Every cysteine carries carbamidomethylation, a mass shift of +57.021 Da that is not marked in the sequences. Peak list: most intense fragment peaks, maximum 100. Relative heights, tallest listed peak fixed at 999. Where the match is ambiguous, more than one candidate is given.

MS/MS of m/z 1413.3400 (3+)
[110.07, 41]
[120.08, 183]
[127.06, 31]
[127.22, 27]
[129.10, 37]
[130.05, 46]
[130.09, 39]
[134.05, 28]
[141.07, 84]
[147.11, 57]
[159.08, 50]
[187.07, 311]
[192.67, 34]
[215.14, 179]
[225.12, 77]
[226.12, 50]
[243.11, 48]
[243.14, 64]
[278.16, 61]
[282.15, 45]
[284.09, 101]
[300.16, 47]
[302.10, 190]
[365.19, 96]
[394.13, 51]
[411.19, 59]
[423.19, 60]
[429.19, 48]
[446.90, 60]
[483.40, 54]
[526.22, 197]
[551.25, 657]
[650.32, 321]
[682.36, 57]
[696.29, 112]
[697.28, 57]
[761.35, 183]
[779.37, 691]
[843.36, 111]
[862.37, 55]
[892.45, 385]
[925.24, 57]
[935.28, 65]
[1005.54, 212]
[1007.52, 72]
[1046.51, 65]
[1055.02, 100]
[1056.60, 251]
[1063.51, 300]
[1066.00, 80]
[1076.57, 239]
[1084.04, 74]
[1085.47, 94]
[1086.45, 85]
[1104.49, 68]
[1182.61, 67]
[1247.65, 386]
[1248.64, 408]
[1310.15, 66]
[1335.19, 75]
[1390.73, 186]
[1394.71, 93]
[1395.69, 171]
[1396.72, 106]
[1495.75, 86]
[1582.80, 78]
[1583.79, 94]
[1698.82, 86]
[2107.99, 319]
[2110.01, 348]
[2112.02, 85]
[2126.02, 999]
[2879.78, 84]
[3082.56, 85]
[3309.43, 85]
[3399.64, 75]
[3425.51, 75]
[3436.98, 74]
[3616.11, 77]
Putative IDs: {"TGYPQTEGLLGDCMLKYGKELGEDSTFGNALIEVGESMK": 0.90}
Mods: only the fixed ones; Elemental formula: C183H289N45O64S3; Calculated mass: 4236.9905 Da; Mass error: +1.8 ppm; Share of listed intensity explained: 61%; Backbone bonds with an ion: 15 of 38; Protein: Endophilin-A3 (SH3GL3, Q99963); Location: 84-122; Protein's organism: Homo sapiens; Stretches of unproven order: T1-G2, Y3-K19, E20-D24, G28-N29, G35-E36
Assignments:
| m/z | ion |
|---|---|
| 120.08 | imm F |
| 129.10 | y1-H2O |
| 130.09 | y1-NH3 |
| 141.07 | b2-H2O |
| 147.11 | y1 |
| 159.08 | b2 |
| 187.07 | int EG |
| 215.14 | int EL-CO |
| 225.12 | int EL-H2O |
| 226.12 | int PQ |
| 243.11 | int GNA |
| 243.14 | int EL |
| 278.16 | y2 |
| 282.15 | int EGL-H2O |
| 284.09 | int GED-H2O |
| 300.16 | int EGL |
| 302.10 | int GED |
| 365.19 | y3 |
| 551.25 | y5 |
| 650.32 | y6 |
| 761.35 | y7-H2O |
| 779.37 | y7 |
| 892.45 | y8 |
| 1005.54 | y9 |
| 1063.51 | y20^2 |
| 1076.57 | y10 |
| 1247.65 | y12 |
| 1394.71 | y13 |
| 1495.75 | y14 |
| 1582.80 | y15 |
| 1583.79 | y15+i |
| 2107.99 | y20-H2O |
| 2126.02 | y20 |

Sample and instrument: The sample material stems from Homo sapiens. The peptide ions were fragmented by HCD.